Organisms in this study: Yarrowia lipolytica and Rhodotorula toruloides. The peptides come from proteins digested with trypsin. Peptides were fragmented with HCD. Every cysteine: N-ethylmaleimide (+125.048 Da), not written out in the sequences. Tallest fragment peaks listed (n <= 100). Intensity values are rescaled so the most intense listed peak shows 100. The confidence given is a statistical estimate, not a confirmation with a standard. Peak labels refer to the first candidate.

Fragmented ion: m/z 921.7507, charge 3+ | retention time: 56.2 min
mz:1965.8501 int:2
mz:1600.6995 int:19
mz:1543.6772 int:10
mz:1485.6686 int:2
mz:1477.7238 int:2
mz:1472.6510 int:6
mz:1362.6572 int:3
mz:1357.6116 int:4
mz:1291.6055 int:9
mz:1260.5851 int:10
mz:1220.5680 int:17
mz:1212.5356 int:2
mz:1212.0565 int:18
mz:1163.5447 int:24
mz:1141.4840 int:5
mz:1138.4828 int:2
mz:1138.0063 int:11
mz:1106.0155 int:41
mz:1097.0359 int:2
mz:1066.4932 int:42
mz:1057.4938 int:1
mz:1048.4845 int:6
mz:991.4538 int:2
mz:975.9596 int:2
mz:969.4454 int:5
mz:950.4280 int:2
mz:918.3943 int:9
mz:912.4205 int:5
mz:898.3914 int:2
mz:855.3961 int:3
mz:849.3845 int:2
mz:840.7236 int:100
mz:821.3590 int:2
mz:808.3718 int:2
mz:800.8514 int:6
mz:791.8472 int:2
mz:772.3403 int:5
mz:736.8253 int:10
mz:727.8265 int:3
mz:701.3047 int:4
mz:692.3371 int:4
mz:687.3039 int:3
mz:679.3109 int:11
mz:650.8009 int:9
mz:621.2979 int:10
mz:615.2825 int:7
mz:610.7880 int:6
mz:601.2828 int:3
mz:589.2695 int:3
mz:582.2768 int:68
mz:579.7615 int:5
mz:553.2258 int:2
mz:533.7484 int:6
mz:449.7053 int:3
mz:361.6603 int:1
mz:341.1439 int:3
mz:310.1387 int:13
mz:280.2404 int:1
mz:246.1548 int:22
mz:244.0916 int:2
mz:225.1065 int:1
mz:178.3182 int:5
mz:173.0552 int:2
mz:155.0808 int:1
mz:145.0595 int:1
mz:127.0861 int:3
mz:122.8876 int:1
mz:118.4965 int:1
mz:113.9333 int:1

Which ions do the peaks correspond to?
- 127.0861: GP-CO internal
- 145.0595: a2
- 155.0808: GP internal
- 173.0552: b2
- 244.0916: b3
- 246.1548: y2
- 310.1387: PPD internal
- 341.1439: b4
- 533.7484: y10 2+
- 553.2258: b6
- 582.2768: y11 2+
- 589.2695: PYGRD internal
- 610.7880: y12 2+
- 621.2979: y5
- 692.3371: y6
- 701.3047: b13 2+
- 727.8265: b14-H2O 2+
- 736.8253: b14 2+
- 772.3403: b15 2+
- 791.8472: b16-H2O 2+
- 800.8514: b16 2+
- 840.7236: y24 3+
- 849.3845: b17 2+
- 855.3961: y7
- 912.4205: y8
- 969.4454: y9
- 975.9596: y19 2+
- 1048.4845: y10-H2O
- 1057.4938: y20 2+
- 1066.4932: y10
- 1106.0155: y21 2+
- 1141.4840: b11
- 1163.5447: y11
- 1212.0565: y23 2+
- 1220.5680: y12
- 1260.5851: y24 2+
- 1291.6055: y13
- 1362.6572: y14
- 1472.6510: b14
- 1543.6772: b15
- 1600.6995: b16

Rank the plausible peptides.
N(+0.98)GAPPDPYGRDPYAAGPPGGYAPYDAR (98%)